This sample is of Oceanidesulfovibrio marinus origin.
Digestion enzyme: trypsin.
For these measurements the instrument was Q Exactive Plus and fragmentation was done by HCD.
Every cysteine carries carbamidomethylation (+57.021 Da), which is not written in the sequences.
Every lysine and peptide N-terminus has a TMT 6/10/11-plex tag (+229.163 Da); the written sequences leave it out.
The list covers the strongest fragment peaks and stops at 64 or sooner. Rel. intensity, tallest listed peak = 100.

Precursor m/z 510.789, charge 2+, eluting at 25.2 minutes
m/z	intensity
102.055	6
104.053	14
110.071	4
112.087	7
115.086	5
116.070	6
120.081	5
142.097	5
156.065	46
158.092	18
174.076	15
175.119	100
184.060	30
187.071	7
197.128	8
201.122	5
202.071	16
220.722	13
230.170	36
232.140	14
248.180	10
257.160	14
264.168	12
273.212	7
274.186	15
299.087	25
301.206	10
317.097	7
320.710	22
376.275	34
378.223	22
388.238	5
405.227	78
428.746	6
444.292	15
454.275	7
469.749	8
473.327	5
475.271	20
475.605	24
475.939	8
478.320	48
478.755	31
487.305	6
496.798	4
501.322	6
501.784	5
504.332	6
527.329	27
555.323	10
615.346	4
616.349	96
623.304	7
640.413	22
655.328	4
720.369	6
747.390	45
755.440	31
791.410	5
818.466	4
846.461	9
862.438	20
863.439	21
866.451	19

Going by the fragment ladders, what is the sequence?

Precursor at m/z 510.789 and 2+, hence neutral mass 1019.563 Da.

y-ion ladder, read starting at the C-terminus, from H2O plus a proton (19.018):
y1 175.119: +156.101 = R
y2 274.186: +99.067 = V
y3 405.227: +131.041 = M
y? 720.369: +315.142 = an open gap
From the end of the y ladder to the whole peptide (MH+): 300.20 = A with the terminal +229.16

From the N-terminus, the b series, with one proton (1.007) as its origin:
b1 301.206: +300.199 = A with the terminal +229.16
b2 388.238: +87.032 = S
b3 501.322: +113.084 = L/I
b4 616.349: +115.027 = D
b5 747.390: +131.041 = M
b6 846.461: +99.071 = V
Subtracting water and the last b ion from MH+: 156.10 = R

Result: ASLDMVR, 1019.564 Da (calculated). The mass differences alone cannot distinguish L from I.

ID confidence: high
Assigned peaks:
imm(M)	104.053
imm(R-NH3)	112.087
y1-NH3	158.092
y1	175.119
cleaved tag	230.170
y2-NH3	257.160
a1	273.212
y2	274.186
b1	301.206
b2	388.238
y3	405.227
a3	473.327
b3	501.322
parent-H2O++	501.784
b4	616.349
y6	720.369
b5	747.390
a6	818.466
b6	846.461